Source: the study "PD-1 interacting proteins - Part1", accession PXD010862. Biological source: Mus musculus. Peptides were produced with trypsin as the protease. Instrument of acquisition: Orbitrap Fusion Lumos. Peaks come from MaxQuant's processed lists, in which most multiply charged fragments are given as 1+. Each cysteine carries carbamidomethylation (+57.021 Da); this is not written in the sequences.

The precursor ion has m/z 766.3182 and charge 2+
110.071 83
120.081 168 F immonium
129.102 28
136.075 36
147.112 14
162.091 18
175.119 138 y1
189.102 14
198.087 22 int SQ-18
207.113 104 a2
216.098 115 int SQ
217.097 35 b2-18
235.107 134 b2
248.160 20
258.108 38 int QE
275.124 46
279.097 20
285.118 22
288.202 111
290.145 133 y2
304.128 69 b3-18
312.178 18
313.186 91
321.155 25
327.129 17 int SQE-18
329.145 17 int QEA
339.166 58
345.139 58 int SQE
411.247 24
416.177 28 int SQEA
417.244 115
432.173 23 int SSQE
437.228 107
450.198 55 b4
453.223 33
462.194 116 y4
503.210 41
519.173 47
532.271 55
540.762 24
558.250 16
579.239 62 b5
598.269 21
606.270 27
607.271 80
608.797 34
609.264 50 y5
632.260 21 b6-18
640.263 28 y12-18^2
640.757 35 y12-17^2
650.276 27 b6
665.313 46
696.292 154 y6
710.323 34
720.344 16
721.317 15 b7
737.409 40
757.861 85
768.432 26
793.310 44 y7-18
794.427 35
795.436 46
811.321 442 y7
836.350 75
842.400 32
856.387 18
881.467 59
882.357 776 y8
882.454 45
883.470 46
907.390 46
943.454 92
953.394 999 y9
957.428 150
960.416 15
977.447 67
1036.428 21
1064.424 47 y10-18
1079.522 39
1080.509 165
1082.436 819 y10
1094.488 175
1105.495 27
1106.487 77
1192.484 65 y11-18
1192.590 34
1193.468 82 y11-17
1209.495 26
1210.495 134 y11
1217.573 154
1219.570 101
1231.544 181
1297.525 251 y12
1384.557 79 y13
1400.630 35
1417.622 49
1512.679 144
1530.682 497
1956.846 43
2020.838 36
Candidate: FSSQEAAS[Formyl]SFGDDR
Confidence: 0.90
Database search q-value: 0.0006; Protein match: Propionyl-CoA carboxylase alpha chain, mitochondrial (Pcca, Q91ZA3); Residues: 240-253; Observed mass: 1530.622 Da; Stretches of unproven order: G11-D12